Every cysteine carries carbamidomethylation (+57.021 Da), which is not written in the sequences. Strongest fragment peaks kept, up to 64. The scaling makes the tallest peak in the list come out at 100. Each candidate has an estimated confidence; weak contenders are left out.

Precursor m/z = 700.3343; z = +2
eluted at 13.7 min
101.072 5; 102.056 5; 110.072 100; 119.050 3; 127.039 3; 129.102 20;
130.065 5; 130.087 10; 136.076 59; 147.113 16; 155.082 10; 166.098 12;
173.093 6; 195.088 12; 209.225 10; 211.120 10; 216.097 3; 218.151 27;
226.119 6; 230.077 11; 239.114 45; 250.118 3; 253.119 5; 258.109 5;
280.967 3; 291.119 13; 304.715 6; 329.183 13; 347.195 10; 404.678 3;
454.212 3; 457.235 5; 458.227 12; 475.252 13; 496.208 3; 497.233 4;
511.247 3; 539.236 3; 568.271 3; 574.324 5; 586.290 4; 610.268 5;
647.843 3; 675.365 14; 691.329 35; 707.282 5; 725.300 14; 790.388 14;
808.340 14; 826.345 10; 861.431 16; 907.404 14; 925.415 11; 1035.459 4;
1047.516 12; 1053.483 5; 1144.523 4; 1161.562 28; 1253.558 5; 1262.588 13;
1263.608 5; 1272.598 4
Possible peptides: {"HTNWADTVQEAK": "99%"}
PTMs: none
Formula: C60H90N18O21
Calculated mass: 1398.6528 Da
Precursor error: +0.9 ppm
Share of listed intensity explained: 73%
Order not fixed by the main ion series: none
Fragment matches:
101.072 5 (immonium Q); 102.056 5 (immonium E); 110.072 100 (immonium H); 119.050 3 (n/a); 127.039 3 (n/a); 129.102 20 (y1-H2O);
130.065 5 (n/a); 130.087 10 (y1-NH3); 136.076 59 (n/a); 147.113 16 (y1); 155.082 10 (n/a); 166.098 12 (n/a);
173.093 6 (n/a); 195.088 12 (n/a); 209.225 10 (n/a); 211.120 10 (a2); 216.097 3 (int(TN)); 218.151 27 (y2);
226.119 6 (n/a); 230.077 11 (n/a); 239.114 45 (b2); 250.118 3 (n/a); 253.119 5 (n/a); 258.109 5 (int(QE));
280.967 3 (n/a); 291.119 13 (n/a); 304.715 6 (n/a); 329.183 13 (y3-H2O); 347.195 10 (y3); 404.678 3 (b7-H2O(2+));
454.212 3 (b8-H2O(2+)); 457.235 5 (y4-H2O); 458.227 12 (y4-NH3); 475.252 13 (y4); 496.208 3 (n/a); 497.233 4 (n/a);
511.247 3 (n/a); 539.236 3 (b4); 568.271 3 (n/a); 574.324 5 (y5); 586.290 4 (n/a); 610.268 5 (b5);
647.843 3 (n/a); 675.365 14 (y6); 691.329 35 (p-H2O(2+)); 707.282 5 (b6-H2O); 725.300 14 (b6); 790.388 14 (y7);
808.340 14 (b7-H2O); 826.345 10 (b7); 861.431 16 (y8); 907.404 14 (b8-H2O); 925.415 11 (b8); 1035.459 4 (b9-H2O);
1047.516 12 (y9); 1053.483 5 (b9); 1144.523 4 (y10-NH3); 1161.562 28 (y10); 1253.558 5 (b11); 1262.588 13 (y11);
1263.608 5 (n/a); 1272.598 4 (n/a)

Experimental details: The protease here was trypsin. Acquired on Q Exactive with HCD.